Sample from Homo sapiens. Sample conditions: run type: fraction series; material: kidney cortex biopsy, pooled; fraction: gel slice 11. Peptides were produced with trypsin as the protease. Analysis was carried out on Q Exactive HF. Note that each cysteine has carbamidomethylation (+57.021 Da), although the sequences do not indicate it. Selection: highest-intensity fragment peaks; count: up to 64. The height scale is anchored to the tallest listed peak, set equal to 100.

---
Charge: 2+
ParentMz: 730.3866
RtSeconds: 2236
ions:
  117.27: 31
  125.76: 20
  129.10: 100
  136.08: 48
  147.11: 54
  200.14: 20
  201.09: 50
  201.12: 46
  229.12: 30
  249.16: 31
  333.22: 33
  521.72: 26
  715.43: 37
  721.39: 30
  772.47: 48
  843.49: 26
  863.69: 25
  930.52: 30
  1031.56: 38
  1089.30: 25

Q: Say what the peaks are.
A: y(1)-H2O = 129.10 | y(1) = 147.11 | internal AE = 201.09 | a(2) = 201.12 | b(2) = 229.12 | y(3) = 333.22 | y(7) = 715.43 | p-H2O++ = 721.39 | y(8) = 772.47 | y(9) = 843.49 | y(10) = 930.52 | y(11) = 1031.56

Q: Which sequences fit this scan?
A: EVAETSAGPSVVSVK [99%]

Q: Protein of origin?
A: 5-aminolevulinate synthase, non-specific, mitochondrial (ALAS1, P13196), residues 143 to 157.

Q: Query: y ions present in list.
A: y1, y3, y7, y8, y9, y10 and y11.

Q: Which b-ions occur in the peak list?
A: b2.